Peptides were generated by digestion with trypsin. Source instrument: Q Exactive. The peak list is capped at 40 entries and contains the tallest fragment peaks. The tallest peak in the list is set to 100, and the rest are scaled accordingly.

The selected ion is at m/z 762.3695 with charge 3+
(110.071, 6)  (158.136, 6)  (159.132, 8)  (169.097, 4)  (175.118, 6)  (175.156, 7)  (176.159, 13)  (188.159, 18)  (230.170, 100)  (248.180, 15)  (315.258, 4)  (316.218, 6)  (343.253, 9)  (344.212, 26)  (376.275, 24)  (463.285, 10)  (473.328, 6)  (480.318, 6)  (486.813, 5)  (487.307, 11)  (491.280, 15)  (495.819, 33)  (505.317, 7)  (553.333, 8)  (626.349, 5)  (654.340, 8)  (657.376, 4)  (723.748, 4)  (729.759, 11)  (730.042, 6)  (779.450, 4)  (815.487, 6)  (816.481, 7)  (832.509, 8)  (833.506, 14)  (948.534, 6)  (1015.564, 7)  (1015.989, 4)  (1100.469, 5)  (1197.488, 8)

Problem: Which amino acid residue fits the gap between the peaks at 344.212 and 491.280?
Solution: Spacing 147.068 -> phenylalanine (F), residue mass 147.068.

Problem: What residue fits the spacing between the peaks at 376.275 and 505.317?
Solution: With a residue mass of 129.043, glutamate (E) matches the gap of 129.042.

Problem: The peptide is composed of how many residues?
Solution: 12 residues long.

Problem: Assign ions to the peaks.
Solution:
- 230.170: intact tag
- 316.218: a1
- 344.212: b1
- 376.275: y1
- 463.285: a2
- 486.813: y4-H2O^2
- 487.307: y2-H2O
- 491.280: b2
- 495.819: y4^2
- 505.317: y2
- 553.333: y5^2
- 626.349: a3
- 654.340: b3
- 1197.488: b8-H3PO4

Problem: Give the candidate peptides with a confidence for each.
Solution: [+229.1629]-NFYES[+79.9663]DDDQK[+229.1629]EK[+229.1629]
Conf.: 98%
Also possible: none close

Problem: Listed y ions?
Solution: y1, y2, y4 and y5.

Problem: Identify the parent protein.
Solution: AP-3 complex subunit beta-1 (AP3B1, O00203), residues 272 to 283.

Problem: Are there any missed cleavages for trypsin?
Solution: 1 in total, after K10.